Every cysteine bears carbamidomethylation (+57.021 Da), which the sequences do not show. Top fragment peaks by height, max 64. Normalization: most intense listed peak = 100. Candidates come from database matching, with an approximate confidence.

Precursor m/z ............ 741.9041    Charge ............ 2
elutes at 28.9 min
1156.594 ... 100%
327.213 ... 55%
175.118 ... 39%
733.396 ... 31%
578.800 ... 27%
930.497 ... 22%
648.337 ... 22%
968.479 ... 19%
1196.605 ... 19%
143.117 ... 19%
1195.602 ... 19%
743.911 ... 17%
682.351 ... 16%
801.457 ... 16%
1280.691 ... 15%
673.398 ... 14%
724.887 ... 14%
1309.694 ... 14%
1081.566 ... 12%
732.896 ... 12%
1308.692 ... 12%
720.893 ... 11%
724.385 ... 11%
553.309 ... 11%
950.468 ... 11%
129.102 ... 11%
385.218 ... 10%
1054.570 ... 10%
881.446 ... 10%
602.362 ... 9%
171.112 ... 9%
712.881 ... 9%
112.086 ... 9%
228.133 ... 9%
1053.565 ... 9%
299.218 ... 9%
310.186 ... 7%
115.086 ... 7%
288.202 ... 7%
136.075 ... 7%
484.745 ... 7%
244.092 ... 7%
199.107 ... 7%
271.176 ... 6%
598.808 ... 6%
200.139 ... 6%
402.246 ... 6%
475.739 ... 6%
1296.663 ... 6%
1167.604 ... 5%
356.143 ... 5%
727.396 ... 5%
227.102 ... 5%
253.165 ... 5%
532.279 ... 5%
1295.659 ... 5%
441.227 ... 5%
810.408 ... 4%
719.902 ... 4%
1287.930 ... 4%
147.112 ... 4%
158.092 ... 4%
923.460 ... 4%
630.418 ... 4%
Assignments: y1 = 175.118, y2 = 288.202, y3 = 402.246, y5 = 602.362, y6 = 673.398, y7 = 801.457, y8 = 930.497, y10 = 1156.594, y10++ = 578.800, b2 = 171.112, b3 = 327.213, b5 = 553.309, b6 = 682.351, b7 = 810.408, b8 = 881.446, b8++ = 441.227, b9 = 968.479, b9++ = 484.745, b10 = 1081.566, b11 = 1195.602, b12 = 1308.692, y1-NH3 = 158.092, y2-NH3 = 271.176, y3-NH3 = 385.218, y11-NH3 = 1295.659, y11-NH3++ = 648.337, b3-NH3 = 310.186, b9-H2O = 950.468, b9-H2O++ = 475.739, b10-H2O++ = 532.279, a2 = 143.117, a3 = 299.218, a10 = 1053.565, a11 = 1167.604, a12 = 1280.691, prec-H2O++ = 732.896, prec-NH3++ = 733.396, int. PE-CO = 199.107, int. IN-CO = 200.139, int. PE = 227.102, int. IN = 228.133, int. PEE = 356.143, Imm-R-NH3 = 112.086, a10 isotope = 1054.570, b11 isotope = 1196.605, y11-NH3 isotope = 1296.663, b12 isotope = 1309.694
Proposed peptides:
  GLRPEEQASINIR, very high
Chemical formula: C62H107N21O21
Calculated mass: 1481.7950 Da
Error: -0.9 ppm
Share of listed intensity explained: 84%
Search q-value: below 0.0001
Neutral mass: 1481.794 Da
Residues whose order the peaks leave open: G1-L2, P4-E5

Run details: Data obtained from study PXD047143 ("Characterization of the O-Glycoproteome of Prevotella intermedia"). Material from Prevotella intermedia ATCC 25611 = DSM 20706 was analysed. Proteins were cut into peptides with trypsin. Instrument for these spectra: Orbitrap Fusion Lumos.